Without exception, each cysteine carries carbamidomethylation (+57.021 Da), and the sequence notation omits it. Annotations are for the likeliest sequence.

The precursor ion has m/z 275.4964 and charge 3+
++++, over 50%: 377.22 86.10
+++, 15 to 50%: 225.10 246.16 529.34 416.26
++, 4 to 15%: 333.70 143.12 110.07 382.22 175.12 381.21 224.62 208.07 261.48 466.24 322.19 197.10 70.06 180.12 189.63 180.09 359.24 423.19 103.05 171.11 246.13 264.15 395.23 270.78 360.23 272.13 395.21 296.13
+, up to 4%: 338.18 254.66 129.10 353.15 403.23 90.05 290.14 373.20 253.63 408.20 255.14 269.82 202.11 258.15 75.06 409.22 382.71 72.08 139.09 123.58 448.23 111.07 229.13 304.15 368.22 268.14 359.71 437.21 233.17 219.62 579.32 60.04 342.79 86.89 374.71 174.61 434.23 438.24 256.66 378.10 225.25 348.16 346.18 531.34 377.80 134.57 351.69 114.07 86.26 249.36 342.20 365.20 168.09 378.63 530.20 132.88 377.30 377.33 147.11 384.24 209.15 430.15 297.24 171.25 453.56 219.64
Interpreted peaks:
immonium L/I: 86.10
immonium H: 110.07
immonium H M+1: 111.07
y2++: 123.58
y1: 175.12
y3++: 180.12
b5-H2O++: 224.62
internal SH: 225.10
y2-NH3: 229.13
y2: 246.16
a3: 268.14
prec-NH3+++: 269.82
b3: 296.13
y6++: 333.70
internal SHL: 338.18
y3: 359.24
y7-H2O++: 368.22
y7++: 377.22
b4: 409.22
y4: 416.26
b5-H2O: 448.23
b5: 466.24
y5: 529.34
b6: 579.32
First choice: ASHLGLAR (prob. 99%)
Chemical formula: C35H61N13O10; Calculated mass: 823.4664 Da; Bond coverage: 7 of 7; Protein: Complement C3 (C3, P01024); Taxon: Homo sapiens; Stretches of unproven order: none

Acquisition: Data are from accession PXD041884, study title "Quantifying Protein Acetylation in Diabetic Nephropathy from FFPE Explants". The origin of the sample is Homo sapiens. FFPE curls deparaffinized with heptane, proteins extracted with Qproteome FFPE kit plus sonication, urea tryptic digestion, Sep-Pak cleanup, acetyl-Lys immunoprecipitation; reversed-phase LC on Agilent 6550 Q-TOF, positive mode, data-dependent CID MS/MS for library, MS-only for quantitation. Sample details: material: kidney explant tissue (formalin-fixed paraffin-embedded); clinical group: non-diabetic control. Digested with trypsin. How were the spectra acquired? On 6550 iFunnel Q-TOF LC/MS, using CID.